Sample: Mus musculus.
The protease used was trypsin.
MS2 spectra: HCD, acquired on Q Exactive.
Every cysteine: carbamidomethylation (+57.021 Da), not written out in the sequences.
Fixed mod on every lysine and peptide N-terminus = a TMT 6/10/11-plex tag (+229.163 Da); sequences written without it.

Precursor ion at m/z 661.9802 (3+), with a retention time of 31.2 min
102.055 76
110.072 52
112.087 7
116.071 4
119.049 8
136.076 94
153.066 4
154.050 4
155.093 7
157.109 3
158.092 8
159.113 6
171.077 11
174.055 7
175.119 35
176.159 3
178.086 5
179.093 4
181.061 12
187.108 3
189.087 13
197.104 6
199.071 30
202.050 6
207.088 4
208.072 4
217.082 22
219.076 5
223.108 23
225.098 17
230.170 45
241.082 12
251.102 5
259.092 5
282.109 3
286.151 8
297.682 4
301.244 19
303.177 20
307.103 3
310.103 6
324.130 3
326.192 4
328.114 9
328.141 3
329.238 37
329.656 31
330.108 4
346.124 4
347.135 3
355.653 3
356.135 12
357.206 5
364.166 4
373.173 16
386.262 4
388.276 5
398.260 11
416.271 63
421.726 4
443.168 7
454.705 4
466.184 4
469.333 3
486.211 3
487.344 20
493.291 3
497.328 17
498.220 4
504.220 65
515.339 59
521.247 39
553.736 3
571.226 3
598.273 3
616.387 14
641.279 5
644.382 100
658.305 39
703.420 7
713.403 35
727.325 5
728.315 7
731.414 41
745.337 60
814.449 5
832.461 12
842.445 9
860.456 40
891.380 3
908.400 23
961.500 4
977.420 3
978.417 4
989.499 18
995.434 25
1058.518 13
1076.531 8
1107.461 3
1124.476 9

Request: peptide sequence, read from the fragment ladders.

The precursor sits at m/z 661.9802 with charge 3+, so the neutral mass is 1982.919 Da.

y series (read from the C-terminus; start 19.018, water plus a proton):
y1 175.119: +156.101 = R
y2 303.177: +128.058 = Q
y 521.247: +218.070 = a gap that fits A + M(+15.99), or M + S (order open)
y 658.305: +137.058 = H
y 745.337: +87.032 = S
y 908.400: +163.063 = Y
y 995.434: +87.034 = S
y 1124.476: +129.042 = E
Interval from the last y ion to the full peptide (MH+): 859.45 = an unread stretch

b series from the N-terminal end, starting value H+ (1.007):
b1 329.238: +328.231 = V with the terminal +229.16
b2 416.271: +87.033 = S
b3 515.339: +99.068 = V
b4 644.382: +129.043 = E
b5 731.414: +87.032 = S
b6 860.456: +129.042 = E
b7 989.499: +129.043 = E
b8 1076.531: +87.032 = S

Sequence with mass gaps: VSVESEESYSH(218.070 Da)QR.

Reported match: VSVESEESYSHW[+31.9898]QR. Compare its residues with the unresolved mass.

218.070 = W[+31.9898] (calculated 218.069)
Whole peptide: calculated 1982.917 Da, measured 1982.919.

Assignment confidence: 90%
Interpreted peaks: 102.055 -> imm E | 110.072 -> imm H | 112.087 -> imm R-NH3 | 136.076 -> imm Y | 157.109 -> y1-H2O | 158.092 -> y1-NH3 | 159.113 -> internal SV-CO | 175.119 -> y1 | 187.108 -> internal SV | 189.087 -> internal ES-CO | 197.104 -> internal SH-CO | 199.071 -> internal ES-H2O | 207.088 -> internal SH-H2O | 217.082 -> internal ES | 223.108 -> internal SY-CO | 225.098 -> internal SH | 230.170 -> tag ion | 241.082 -> internal EE-H2O | 251.102 -> internal SY | 259.092 -> internal EE | 286.151 -> y2-NH3 | 301.244 -> a1 | 303.177 -> y2 | 328.114 -> internal ESE-H2O | 328.141 -> internal HW[+31.9898]-CO | 329.238 -> b1 | 329.656 -> y4^2 | 346.124 -> internal ESE | 347.135 -> internal W[+31.9898]Q | 356.135 -> internal HW[+31.9898] | 364.166 -> y5-H2O^2 | 373.173 -> y5^2 | 388.276 -> a2 | 398.260 -> b2-H2O | 416.271 -> b2 | 443.168 -> internal SHW[+31.9898] | 454.705 -> y6^2 | 487.344 -> a3 | 497.328 -> b3-H2O | 498.220 -> y7^2 | 504.220 -> y3-NH3 | 515.339 -> b3 | 521.247 -> y3 | 553.736 -> y8-H2O^2 | 571.226 -> internal SHW[+31.9898]Q | 616.387 -> a4 | 641.279 -> y4-NH3 | 644.382 -> b4 | 658.305 -> y4 | 703.420 -> a5 | 713.403 -> b5-H2O | 727.325 -> y5-H2O | 728.315 -> y5-NH3 | 731.414 -> b5 | 745.337 -> y5 | 832.461 -> a6 | 842.445 -> b6-H2O | 860.456 -> b6 | 891.380 -> y6-NH3 | 908.400 -> y6 | 961.500 -> a7 | 977.420 -> y7-H2O | 989.499 -> b7 | 995.434 -> y7 | 1058.518 -> b8-H2O | 1076.531 -> b8 | 1124.476 -> y8